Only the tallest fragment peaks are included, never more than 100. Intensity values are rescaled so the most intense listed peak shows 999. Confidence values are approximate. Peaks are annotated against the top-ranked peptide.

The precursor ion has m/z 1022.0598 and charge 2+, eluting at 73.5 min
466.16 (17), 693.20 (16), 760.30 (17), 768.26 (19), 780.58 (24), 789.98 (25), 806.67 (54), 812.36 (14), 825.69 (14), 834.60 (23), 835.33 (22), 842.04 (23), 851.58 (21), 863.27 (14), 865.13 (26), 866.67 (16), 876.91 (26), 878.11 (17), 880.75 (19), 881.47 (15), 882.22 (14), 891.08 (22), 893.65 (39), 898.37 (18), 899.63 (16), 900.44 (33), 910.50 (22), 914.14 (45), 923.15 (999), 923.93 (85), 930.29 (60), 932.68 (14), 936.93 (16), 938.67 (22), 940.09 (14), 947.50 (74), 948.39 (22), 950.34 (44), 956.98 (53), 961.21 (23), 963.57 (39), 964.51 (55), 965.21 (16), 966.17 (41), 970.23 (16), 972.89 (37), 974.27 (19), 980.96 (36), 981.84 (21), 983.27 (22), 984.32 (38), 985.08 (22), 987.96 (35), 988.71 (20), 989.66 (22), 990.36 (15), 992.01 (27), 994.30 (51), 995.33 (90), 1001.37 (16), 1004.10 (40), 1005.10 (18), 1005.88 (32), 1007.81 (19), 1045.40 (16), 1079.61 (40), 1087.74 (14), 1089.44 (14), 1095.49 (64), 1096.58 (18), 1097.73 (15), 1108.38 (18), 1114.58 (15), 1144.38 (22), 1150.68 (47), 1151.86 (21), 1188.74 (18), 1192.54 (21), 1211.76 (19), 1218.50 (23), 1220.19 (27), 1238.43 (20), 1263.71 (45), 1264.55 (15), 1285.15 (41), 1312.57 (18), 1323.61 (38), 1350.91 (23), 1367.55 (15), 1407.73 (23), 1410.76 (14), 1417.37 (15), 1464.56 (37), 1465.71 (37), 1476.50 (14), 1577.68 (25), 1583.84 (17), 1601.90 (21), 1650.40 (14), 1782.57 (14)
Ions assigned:
| m/z | ion |
|---|---|
| 851.58 | b10 |
| 893.65 | y8 |
| 923.15 | y19++ |
| 947.50 | y9-NH3 |
| 964.51 | y9 |
| 1079.61 | b12 |
| 1150.68 | b13 |
| 1151.86 | b13 M+1 |
| 1192.54 | y11 |
| 1263.71 | y12 |
| 1264.55 | y12 M+1 |
| 1407.73 | y14 |
Shortlist:
1. VVPGLIGGSADLASSNMTLLK - 0.99
Molecular formula: C89H155N23O29S
Calculated mass: 2042.1082 Da
Explained intensity: 38%
Bonds covered: 6 of 20

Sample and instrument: The protease here was trypsin. Peptides were fragmented with CID. Expect fragment mass errors of up to 0.5 m/z.